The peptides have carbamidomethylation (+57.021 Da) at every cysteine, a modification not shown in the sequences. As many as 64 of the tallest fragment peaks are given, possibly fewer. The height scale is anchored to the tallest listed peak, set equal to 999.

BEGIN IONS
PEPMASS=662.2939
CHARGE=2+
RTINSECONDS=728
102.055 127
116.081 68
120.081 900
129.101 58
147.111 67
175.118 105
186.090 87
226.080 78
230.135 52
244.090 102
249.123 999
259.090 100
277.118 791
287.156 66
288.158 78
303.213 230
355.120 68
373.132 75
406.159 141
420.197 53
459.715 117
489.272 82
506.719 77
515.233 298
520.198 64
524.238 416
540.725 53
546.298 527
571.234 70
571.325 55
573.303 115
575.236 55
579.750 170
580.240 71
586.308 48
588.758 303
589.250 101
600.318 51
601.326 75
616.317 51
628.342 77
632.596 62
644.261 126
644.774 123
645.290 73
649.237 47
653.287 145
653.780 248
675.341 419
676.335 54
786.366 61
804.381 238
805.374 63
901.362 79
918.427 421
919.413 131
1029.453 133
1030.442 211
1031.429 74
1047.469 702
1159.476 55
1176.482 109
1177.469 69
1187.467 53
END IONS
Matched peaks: imm. E 102.06, imm. F 120.08, y1-H2O+ 129.10, y1+ 147.11, internal-EN-H2O 226.08, internal-EN 244.09, a2+ 249.12, internal-EE 259.09, b2+ 277.12, y2+ 303.21, internal-EEN 373.13, b3+ 406.16, y8++ 459.72, y4+ 489.27, y9-H2O++ 515.23, b4+ 520.20, y9++ 524.24, y5+ 546.30, y10-H2O++ 579.75, b10-H2O++ 580.24, y10++ 588.76, b5+ 649.24, parent-H2O++ 653.29, parent-NH3++ 653.78, y6+ 675.34, y7-H2O+ 786.37, y7+ 804.38, y8+ 918.43, y9-H2O+ 1029.45, y9-NH3+ 1030.44, y9+ 1047.47, b10-H2O+ 1159.48, b10+ 1177.47
Top candidate: FEENEEGGERK (confident)
Mods: none; Calculated mass: 1322.5739 Da; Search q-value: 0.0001; Measured neutral mass: 1322.573 Da; Order not shown by the fragments: G8-E9

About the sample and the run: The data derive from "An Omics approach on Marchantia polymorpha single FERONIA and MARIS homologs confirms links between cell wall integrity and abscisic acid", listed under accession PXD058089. Taxonomy: Marchantia polymorpha. The study compares Marchantia polymorpha knock-down mutants of the FERONIA homolog (Mpfer-1) and the MARIS homolog (Mpmri-1) with wild-type Tak-1 and Tak-2 by transcriptomics and proteomics. It asks how these cell wall integrity components regulate defense and abscisic acid responses. The enzyme used for digestion was trypsin. The mass spectrometer used was Q Exactive Plus, with HCD as the fragmentation method.